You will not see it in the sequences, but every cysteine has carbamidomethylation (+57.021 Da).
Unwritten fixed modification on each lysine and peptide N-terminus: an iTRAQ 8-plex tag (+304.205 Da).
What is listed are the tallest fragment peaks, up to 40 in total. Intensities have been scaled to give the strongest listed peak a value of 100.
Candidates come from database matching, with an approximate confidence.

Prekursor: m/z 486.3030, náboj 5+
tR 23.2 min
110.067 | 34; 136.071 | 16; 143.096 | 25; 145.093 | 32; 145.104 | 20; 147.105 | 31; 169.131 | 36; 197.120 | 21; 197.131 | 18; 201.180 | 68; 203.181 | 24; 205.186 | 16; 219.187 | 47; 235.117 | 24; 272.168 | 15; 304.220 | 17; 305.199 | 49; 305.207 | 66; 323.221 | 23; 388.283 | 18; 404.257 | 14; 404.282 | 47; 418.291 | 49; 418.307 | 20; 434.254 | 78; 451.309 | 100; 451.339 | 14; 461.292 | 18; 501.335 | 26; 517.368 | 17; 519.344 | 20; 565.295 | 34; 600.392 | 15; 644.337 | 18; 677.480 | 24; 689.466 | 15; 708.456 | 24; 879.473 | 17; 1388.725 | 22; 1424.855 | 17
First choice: ITASSDLKPVVGSIK [0.90]
Theoretical neutral mass: 2426.4876 Da
Error: -3.7 ppm
Bond coverage: 5 of 14
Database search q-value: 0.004
Source protein: Pectinesterase (Ahy_A05g025042, A0A445D7V0)
Protein positions: 438-452
Taxon: Arachis hypogaea
Precursor neutral mass: 2426.479 Da
Order not shown by the fragments: A3-D6, L7-K8, P9-V11, G12-K15
Identified fragments: 418.291 -> b1 | 501.335 -> b2-H2O | 519.344 -> b2 | 708.456 -> y4 | 879.473 -> b6 | 1424.855 -> b8

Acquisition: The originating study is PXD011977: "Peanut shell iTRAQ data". Species sampled: Arachis hypogaea. Conditions of this sample: run type: fraction series; material: shell; extract: high-pH reversed-phase peptide fraction; itraq channels: mixed treatment conditions. Digestion: trypsin. What were the spectra measured on? TripleTOF 5600.